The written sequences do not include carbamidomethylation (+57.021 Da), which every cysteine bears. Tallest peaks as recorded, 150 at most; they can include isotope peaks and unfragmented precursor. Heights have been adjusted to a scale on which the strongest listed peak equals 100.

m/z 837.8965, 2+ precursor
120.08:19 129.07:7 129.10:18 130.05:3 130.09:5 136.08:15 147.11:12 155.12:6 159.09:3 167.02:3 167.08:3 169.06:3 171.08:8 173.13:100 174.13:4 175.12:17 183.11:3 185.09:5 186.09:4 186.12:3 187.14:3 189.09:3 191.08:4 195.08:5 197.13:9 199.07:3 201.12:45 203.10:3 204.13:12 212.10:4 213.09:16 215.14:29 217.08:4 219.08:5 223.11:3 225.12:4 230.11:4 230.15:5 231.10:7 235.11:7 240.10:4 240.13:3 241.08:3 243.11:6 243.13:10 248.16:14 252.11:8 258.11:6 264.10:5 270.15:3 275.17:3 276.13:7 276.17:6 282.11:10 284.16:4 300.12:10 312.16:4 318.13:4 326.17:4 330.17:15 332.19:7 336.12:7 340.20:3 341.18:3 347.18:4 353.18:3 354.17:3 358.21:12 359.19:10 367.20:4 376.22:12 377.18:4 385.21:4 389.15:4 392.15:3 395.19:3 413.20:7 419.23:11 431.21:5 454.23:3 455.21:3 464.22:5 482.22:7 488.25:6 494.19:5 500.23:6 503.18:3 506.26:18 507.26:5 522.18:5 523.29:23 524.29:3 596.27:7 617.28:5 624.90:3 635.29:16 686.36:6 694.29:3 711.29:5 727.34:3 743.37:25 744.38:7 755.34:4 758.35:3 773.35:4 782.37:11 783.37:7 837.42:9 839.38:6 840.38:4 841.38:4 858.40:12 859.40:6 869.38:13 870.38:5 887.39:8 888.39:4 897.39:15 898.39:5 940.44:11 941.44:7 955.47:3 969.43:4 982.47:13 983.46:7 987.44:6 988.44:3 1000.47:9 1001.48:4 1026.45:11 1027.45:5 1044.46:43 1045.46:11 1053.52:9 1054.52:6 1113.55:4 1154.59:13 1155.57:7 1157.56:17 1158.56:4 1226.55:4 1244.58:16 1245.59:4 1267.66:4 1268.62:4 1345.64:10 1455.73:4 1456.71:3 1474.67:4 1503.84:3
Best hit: SIETSLGEDGYFQTK
Probability correct: 99%
Also possible: none in contention
Modified residues: none
Formula: C73H111N17O28
Calculated monoisotopic mass: 1673.7784 Da
Error: +0.0 ppm
Share of listed intensity explained: 56%
Bonds covered: 13 of 14
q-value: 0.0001
Precursor neutral mass: 1673.778 Da
Fragment assignments:
y1	147.11
y2	248.16
y3	376.22
y4	523.29
y5	686.36
y6	743.37
y7	858.40
y8	987.44
y9	1044.46
y10	1157.56
y11	1244.58
y12	1345.64
y13	1474.67
b2	201.12
b3	330.17
b4	431.21
y1-H2O	129.10
y1-NH3	130.09
y2-H2O	230.15
y3-H2O	358.21
y3-NH3	359.19
y4-NH3	506.26
y7-NH3	841.38
y8-H2O	969.43
y9-H2O	1026.45
y11-H2O	1226.55
b2-H2O	183.11
b3-H2O	312.16
b4-H2O	413.20
b5-H2O	500.23
a2	173.13
internal-TS-H2O	171.08
internal-TS	189.09
internal-ET-CO	203.10
internal-QT-H2O	212.10
internal-ET-H2O	213.09
internal-IE-CO	215.14
internal-IE-H2O	225.12
internal-QT	230.11
internal-ET	231.10
internal-IE	243.13
internal-FQ	276.13
internal-ETS-H2O	300.12
internal-ETS	318.13
internal-DGY	336.12
internal-FQT	377.18
imm(F)	120.08
imm(Y)	136.08
a2 M+1	174.13
y4-NH3 M+1	507.26
y4 M+1	524.29
y6 M+1	744.38
y7 M+1	859.40
y8 M+1	988.44
y9-H2O M+1	1027.45
y10 M+1	1158.56
y11 M+1	1245.59

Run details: Enzyme: trypsin. Acquisition details: instrument Q Exactive, fragmentation HCD.